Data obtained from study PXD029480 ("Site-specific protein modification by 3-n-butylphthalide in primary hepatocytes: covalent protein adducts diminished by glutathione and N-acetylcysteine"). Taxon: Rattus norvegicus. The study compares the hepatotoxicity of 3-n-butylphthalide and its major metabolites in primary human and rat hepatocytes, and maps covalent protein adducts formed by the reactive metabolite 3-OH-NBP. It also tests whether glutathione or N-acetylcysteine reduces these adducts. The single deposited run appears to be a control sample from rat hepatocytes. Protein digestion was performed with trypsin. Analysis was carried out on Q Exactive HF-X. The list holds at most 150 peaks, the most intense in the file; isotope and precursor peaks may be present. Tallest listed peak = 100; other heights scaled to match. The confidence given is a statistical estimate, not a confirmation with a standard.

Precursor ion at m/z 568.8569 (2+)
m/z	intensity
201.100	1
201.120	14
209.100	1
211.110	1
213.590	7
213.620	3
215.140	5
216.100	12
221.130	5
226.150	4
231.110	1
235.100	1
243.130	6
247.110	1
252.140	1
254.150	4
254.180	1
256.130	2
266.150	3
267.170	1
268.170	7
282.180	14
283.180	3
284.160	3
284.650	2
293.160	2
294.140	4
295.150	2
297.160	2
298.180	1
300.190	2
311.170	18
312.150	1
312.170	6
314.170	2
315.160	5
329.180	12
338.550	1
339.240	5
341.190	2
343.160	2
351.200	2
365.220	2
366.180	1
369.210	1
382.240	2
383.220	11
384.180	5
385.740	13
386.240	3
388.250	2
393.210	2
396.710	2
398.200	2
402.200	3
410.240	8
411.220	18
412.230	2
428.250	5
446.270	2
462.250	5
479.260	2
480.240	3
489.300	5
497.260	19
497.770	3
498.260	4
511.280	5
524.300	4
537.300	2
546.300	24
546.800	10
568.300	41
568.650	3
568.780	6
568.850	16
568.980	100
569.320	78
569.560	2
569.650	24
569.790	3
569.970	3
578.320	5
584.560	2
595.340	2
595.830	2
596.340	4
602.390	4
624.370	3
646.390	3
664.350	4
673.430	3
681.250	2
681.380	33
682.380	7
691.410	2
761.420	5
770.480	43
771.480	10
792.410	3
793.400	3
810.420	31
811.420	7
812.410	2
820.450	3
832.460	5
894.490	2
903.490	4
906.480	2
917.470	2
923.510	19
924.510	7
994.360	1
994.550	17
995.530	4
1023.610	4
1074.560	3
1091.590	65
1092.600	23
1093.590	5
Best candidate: IGPVPAITGALK
How sure: 0.75
Close rivals: something unlisted (0.25)
Precursor neutral mass: 1135.699 Da
Interpreted peaks:
770.480 y8
385.740 y8^2
771.480 y8+i
268.170 b3
489.300 y5
1023.610 y11
602.390 y6
386.240 y8^2+i
673.430 y7
388.250 y4
446.270 b5-18